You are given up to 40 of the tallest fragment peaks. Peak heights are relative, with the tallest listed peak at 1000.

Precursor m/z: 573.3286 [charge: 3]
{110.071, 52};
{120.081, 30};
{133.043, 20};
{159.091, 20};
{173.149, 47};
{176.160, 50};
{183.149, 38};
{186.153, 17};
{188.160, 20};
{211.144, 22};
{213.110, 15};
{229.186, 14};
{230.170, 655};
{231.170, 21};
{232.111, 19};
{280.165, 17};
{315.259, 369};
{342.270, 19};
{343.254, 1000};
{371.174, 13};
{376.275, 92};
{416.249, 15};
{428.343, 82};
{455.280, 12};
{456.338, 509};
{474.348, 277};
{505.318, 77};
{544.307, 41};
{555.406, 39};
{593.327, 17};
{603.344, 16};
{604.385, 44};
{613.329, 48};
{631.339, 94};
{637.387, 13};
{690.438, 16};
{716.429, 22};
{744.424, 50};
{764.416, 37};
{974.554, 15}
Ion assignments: y1+ +K[TMT6plex] at 376.275, y2+ +E at 505.318, y3+ +V at 604.385, y4+ +C[Carbamidomethyl] at 764.416, y6+ +PL at 974.554, b1+ +[TMT6plex]-W at 416.249, b2+ +Q at 544.307, b3+ +S at 631.339, b4+ +I at 744.424, b3-H2O+ at 613.329, a3+ at 603.344, a4+ at 716.429, imm. C(cam) at 133.043, imm. W at 159.091, tag ion at 230.170
Assignment: [TMT6plex]-WQSIPLC[Carbamidomethyl]VEK[TMT6plex] (fairly confident)
Precursor error: +0.1 ppm
Matched intensity: 31%
Cleavages seen: 8 of 9
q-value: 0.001
Species: Homo sapiens
Measured neutral mass: 1716.964 Da
Residues whose order the peaks leave open: P5-L6

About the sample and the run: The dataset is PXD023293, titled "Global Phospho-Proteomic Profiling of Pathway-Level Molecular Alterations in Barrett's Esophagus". The origin of the sample is Homo sapiens. Experimental condition: material: esophageal biopsy; multiplexed: Barrett's esophagus, paired adjacent normal and non-Barrett's control biopsies. Protease used: trypsin. Instrument | Q Exactive HF-X. Processing: isotope clusters collapsed and converted to charge 1; other peaks left as measured.